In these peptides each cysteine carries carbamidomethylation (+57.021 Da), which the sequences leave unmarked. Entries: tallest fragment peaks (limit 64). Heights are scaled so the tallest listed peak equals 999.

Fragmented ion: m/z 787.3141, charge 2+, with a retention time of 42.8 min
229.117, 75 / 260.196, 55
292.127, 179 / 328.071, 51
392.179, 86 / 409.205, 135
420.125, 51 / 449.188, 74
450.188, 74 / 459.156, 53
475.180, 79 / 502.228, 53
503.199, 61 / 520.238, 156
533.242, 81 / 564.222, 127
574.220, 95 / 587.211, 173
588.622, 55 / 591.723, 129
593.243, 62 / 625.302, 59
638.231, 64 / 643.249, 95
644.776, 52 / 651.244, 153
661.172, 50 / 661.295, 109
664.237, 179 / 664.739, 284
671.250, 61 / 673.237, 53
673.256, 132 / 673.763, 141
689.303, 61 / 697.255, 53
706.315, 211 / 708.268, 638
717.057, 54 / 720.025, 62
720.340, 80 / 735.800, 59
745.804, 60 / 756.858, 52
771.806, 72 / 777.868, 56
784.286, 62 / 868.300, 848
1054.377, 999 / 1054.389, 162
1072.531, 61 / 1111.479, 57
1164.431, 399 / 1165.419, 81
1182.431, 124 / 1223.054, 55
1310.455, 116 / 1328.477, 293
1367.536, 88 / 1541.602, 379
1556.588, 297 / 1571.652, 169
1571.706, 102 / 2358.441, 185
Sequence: DIYQWCGSDCNR, 0.99
Modified residues: only the fixed ones
Molecular formula: C64H92N20O23S2
Calculated monoisotopic mass: 1572.6086 Da
Precursor mass error: +3.2 ppm
Intensity explained: 59%
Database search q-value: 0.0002
Precursor neutral mass: 1572.614 Da
Peak labels: b2 at 229.117, int YQ at 292.127, b3 at 392.179, y3 at 449.188, b4-H2O at 502.228, b4 at 520.238, y4 at 564.222, y9++ at 591.723, int YQWC at 638.231, y5 at 651.244, y10-H2O++ at 664.237, y10-NH3++ at 664.739, y10++ at 673.256, y10++ iso1 at 673.763, b5 at 706.315, y6 at 708.268, y7 at 868.300, y8 at 1054.377, y9-H2O at 1164.431, y9-NH3 at 1165.419, y9 at 1182.431, y10-NH3 at 1328.477

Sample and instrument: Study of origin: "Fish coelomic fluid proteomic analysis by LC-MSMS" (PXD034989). The protein sample was treated with trypsin for digestion. Spectra were acquired on timsTOF Pro.